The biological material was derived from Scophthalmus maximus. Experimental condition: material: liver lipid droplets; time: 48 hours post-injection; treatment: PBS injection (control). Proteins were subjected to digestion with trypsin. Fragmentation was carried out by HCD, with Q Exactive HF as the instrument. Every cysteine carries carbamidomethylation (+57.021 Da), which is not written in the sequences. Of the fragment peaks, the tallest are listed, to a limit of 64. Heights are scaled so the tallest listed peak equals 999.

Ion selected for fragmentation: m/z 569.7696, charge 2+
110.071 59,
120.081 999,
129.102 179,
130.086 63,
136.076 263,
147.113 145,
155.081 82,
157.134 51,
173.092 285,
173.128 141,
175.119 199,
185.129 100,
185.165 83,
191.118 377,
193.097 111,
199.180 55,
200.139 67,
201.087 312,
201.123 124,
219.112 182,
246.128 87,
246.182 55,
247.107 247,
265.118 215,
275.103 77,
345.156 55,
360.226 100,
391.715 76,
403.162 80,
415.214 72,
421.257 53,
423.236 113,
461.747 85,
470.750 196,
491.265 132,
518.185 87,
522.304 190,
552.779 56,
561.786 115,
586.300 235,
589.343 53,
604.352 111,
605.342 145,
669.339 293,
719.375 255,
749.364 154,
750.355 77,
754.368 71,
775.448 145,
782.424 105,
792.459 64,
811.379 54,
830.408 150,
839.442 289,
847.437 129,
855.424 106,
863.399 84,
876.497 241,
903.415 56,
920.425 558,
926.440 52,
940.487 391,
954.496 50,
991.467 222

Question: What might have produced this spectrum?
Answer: FAGNYYFTR
Posterior probability: 99%

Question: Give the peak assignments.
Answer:
imm F	120.08
y7	920.43
a2	191.12
imm Y	136.08
y4	586.30
y8	991.47
y1	175.12
b2	219.11
y5	749.36
y3	423.24
y6	863.40